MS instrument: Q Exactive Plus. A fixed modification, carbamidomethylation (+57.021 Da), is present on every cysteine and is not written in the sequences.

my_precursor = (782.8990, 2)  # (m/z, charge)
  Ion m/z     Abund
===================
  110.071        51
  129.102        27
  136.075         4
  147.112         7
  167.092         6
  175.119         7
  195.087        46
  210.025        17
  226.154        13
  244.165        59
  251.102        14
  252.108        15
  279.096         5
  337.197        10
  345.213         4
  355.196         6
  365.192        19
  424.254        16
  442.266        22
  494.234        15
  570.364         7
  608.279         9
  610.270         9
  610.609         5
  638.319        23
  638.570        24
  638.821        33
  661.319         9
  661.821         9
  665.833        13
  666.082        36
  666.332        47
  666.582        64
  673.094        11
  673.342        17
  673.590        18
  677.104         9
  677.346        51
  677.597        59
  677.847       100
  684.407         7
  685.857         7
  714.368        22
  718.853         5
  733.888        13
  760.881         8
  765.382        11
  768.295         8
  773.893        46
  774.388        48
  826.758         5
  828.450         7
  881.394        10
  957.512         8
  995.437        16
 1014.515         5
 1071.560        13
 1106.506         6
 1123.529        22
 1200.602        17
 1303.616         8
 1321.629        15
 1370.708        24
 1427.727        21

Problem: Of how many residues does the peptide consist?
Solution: It contains 14 residues.

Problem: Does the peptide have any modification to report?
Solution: Negative.

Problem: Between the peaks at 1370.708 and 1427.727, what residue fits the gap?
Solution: Here the gap is 57.019, a match for glycine (G) with its residue mass of 57.021.

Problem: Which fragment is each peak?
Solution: y1 +K (147.112); y2 +P (244.165); y3 +T (345.213); y4 +P (442.266); y5 +K (570.364); y6 +N (684.407); y8 +CL (957.512); y9 +N (1071.560); y10 +E (1200.602); y12 +GI (1370.708); y12^2 (685.857); y13 +G (1427.727); y13^2 (714.368); b2 +HG (195.087); b3 +G (252.108); b4 +I (365.192); b5 +E (494.234); b6 +N (608.279); b8 +CL (881.394); b9 +N (995.437); b10 +K (1123.529); b12 +PT (1321.629); b12^2 (661.319); y1-18 (129.102); y2-18 (226.154); y4-18 (424.254); y12-17^2 (677.346); b10-17 (1106.506); b12-18 (1303.616); a2 (167.092); a4 (337.197); prec-18^2 (773.893); prec-17^2 (774.388); imm(H) (110.071); b12^2 isotope (661.821)

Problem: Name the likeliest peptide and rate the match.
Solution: HGGIENCLNKPTPK - near certain

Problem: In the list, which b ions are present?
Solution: b2, b3, b4, b5, b6, b8, b9, b10 and b12.

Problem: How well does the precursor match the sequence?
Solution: By calculation the m/z is 782.8987, which means an error of +0.4 ppm.